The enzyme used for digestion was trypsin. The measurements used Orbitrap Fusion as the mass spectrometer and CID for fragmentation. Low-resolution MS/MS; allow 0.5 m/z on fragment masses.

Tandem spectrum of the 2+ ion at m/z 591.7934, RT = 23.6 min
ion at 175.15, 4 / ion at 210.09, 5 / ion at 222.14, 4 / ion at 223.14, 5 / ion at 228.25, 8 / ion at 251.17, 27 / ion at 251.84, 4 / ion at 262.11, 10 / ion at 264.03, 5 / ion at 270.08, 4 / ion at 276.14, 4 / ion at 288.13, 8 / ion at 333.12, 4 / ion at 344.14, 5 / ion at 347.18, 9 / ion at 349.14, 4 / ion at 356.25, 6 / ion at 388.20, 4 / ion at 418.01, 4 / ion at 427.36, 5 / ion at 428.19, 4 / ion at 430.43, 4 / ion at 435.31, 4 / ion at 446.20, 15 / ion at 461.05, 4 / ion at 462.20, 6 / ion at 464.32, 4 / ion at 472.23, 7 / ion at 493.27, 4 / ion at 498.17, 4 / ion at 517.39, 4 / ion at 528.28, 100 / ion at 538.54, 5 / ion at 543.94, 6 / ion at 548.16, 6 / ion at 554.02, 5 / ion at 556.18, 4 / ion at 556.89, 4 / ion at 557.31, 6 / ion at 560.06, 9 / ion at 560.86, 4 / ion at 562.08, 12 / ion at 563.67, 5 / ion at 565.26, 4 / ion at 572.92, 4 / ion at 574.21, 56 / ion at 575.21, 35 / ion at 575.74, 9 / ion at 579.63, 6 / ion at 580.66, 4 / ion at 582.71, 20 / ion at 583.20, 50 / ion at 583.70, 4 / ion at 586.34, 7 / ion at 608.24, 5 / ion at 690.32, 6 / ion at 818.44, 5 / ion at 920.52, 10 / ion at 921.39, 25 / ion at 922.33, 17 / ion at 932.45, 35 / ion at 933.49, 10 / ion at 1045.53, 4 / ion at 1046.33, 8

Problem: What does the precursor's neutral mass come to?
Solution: 1181.572 Da, from (m/z − 1.00728) × 2.

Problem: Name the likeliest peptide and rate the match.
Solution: HLNQDLSAER (high)

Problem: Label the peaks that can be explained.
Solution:
y1 175.15
y4 462.20
y5^2 288.13
y6 690.32
y7 818.44
y8 932.45
y9 1045.53
b2 251.17
b4 493.27
b5 608.24
y5-H2O 557.31
b3-H2O 347.18
a2 223.14
parent-H2O^2 583.20
y8 M+1 933.49

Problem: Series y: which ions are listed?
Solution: y1, y4, y5, y6, y7, y8 and y9.